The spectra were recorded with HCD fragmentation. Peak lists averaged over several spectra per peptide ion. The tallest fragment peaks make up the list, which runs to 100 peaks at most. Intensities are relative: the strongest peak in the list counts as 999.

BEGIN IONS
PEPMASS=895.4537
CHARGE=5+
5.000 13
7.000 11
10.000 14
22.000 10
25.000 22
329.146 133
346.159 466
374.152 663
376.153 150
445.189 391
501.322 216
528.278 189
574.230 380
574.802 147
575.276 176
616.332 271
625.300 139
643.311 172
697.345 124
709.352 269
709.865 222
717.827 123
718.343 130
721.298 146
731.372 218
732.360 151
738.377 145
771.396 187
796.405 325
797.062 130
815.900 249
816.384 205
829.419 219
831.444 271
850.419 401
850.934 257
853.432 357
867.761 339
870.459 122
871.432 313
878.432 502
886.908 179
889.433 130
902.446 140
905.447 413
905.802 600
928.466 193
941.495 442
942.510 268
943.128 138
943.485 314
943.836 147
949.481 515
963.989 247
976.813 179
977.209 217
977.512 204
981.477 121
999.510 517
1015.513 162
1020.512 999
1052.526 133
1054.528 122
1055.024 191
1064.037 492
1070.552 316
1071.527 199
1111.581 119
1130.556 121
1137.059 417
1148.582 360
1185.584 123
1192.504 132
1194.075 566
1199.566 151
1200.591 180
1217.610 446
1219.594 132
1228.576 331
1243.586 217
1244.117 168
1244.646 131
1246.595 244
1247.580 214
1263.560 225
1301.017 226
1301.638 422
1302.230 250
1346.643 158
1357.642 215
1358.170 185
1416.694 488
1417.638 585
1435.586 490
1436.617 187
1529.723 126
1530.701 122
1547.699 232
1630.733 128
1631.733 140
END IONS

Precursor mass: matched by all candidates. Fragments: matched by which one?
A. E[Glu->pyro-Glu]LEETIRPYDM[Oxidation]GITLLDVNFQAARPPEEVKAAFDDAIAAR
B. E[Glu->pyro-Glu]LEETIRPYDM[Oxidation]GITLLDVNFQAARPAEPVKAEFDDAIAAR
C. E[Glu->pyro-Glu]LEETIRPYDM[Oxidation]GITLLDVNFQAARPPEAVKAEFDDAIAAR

The answer is A. Tally of matched b and y ions: 24 for A, 21 for B and 20 for C.

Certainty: very strong
Matched peaks:
ion	m/z
internal DVN	329.146
y5+	501.322
y11++	574.802
y6+	616.332
b6+	697.345
y20+++	709.352
y7+	731.372
y22+++	796.405
y23+++	829.419
y16++	850.419
y16++ 13C	850.934
b7+	853.432
y24+++	867.761
b15-H2O++	871.432
y8+	878.432
y25+++	905.447
y17++	928.466
y26+++	943.128
y9+	949.481
y18++	963.989
y27+++	976.813
y19++	999.510
y10+	1020.512
y20-H2O++	1054.528
y20-NH3++	1055.024
y11-H2O+	1130.556
y21++	1137.059
y11+	1148.582
y22-NH3++	1185.584
y22++	1194.075
b10+	1228.576
y23++	1243.586
b11-H2O+	1357.642